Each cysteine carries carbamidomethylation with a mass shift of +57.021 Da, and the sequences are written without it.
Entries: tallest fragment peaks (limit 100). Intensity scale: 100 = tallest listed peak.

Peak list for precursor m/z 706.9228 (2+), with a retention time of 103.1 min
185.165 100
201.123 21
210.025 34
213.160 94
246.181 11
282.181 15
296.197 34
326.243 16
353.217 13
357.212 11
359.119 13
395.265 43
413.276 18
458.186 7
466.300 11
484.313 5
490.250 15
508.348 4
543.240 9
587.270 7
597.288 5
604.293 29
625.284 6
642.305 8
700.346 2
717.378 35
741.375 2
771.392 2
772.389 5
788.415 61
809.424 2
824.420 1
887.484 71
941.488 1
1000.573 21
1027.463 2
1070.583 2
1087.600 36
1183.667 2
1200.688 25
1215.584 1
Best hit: LVLSIVALNDEVK [99%]
PTMs: none
Elemental formula: C64H113N15O20
Precursor mass error: +1.7 ppm
Matched intensity: 81%
Cleavages seen: 9 of 12
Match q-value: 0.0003
Neutral mass: 1411.831 Da
Peak annotations:
246.181: y2
490.250: y4
604.293: y5
717.378: y6
788.415: y7
887.484: y8
1000.573: y9
1087.600: y10
1200.688: y11
213.160: b2
326.243: b3
413.276: b4
357.212: y3-H2O
587.270: y5-NH3
700.346: y6-NH3
771.392: y7-NH3
1070.583: y10-NH3
1183.667: y11-NH3
395.265: b4-H2O
508.348: b5-H2O
185.165: a2
201.123: int. LS
359.119: int. NDE
458.186: int. NDEV

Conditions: Species of origin: Salmo salar. The enzyme used for digestion was trypsin. Data were collected on Q Exactive.